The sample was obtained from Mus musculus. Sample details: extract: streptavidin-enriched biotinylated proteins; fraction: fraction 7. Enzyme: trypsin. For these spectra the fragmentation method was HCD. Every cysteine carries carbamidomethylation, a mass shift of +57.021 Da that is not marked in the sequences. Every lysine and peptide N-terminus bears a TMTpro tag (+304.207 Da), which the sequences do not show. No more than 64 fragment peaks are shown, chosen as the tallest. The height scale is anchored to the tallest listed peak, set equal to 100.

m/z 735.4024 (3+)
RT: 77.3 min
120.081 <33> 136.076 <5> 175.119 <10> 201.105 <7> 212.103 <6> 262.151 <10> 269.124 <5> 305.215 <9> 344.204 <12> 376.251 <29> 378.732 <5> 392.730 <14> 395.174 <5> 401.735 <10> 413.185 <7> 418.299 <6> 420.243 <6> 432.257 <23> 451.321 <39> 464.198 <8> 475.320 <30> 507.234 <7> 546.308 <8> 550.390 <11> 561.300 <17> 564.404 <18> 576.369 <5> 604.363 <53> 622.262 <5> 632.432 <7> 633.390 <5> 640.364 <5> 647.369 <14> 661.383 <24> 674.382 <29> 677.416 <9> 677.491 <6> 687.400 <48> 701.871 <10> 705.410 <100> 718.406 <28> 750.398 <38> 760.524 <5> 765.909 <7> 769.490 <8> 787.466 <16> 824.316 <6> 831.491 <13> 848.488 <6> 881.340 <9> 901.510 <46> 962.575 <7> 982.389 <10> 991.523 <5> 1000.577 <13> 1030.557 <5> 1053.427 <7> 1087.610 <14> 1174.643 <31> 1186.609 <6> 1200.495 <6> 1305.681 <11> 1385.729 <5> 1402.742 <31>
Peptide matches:
#1 AVETPPMSSVNLLEGLSR (99%)
Modifications: only the fixed ones
Calculated monoisotopic mass: 2203.1843 Da
Cleavages seen: 16 of 17
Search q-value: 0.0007
Source protein: GTPase-activating protein and VPS9 domain-containing protein 1 (Gapvd1, Q6PAR5)
Residues: 387-404
Protein's organism: Mus musculus
Order not fixed by the main ion series: G15-L16
Ion assignments: 175.119 -> y1 | 262.151 -> y2 | 305.215 -> intact tag | 376.251 -> b1 | 413.185 -> int PPMS | 432.257 -> y4 | 475.320 -> b2 | 561.300 -> y5 | 576.369 -> a3 | 604.363 -> b3 | 674.382 -> y6 | 677.416 -> a4 | 687.400 -> b4-H2O | 701.871 -> y13^2+ | 705.410 -> b4 | 750.398 -> y14^2+ | 787.466 -> y7 | 901.510 -> y8 | 1000.577 -> y9 | 1030.557 -> b7 | 1087.610 -> y10 | 1174.643 -> y11 | 1186.609 -> b9-H2O | 1305.681 -> y12 | 1402.742 -> y13